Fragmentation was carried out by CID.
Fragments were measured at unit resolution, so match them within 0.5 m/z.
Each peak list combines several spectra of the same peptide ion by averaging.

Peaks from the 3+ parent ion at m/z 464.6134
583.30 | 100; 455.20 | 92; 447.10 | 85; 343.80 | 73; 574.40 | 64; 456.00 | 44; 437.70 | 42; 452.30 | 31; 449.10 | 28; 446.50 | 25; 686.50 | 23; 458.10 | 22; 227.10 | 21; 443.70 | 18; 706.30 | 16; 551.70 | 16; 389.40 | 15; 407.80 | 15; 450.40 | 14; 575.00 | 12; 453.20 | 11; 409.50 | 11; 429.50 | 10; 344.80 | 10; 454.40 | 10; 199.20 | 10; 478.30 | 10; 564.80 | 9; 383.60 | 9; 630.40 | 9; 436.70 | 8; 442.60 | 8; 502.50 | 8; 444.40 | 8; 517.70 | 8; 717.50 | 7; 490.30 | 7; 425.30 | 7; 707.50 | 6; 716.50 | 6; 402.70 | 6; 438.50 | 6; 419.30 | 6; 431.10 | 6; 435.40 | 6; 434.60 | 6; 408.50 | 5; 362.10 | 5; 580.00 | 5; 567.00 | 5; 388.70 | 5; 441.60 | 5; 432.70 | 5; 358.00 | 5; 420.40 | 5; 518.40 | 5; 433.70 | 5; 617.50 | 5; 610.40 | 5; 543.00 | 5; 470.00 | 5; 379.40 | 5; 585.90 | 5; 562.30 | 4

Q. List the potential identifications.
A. LLPLPTAPVQQSK (prob. 99%)

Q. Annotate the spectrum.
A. 199.20 -> a2, 227.10 -> b2, 343.80 -> y6++, 362.10 -> y3, 379.40 -> y7++, 419.30 -> b4-H2O, 478.30 -> y9++, 490.30 -> y4, 583.30 -> y11++, 686.50 -> y6, 706.30 -> b7

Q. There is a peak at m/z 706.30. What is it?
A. At m/z 706.30 the ion is b7, which denotes the first 7 residues (LLPLPTA), charge 1+.

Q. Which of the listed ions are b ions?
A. b2 and b7.

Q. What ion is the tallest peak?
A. m/z 583.30 corresponds to y11++, i.e. the last 11 residues (PLPTAPVQQSK), charge 2+.

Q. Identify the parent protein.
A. Nucleolar protein 58 (nop58, Q9P7S7), residues 406 to 418.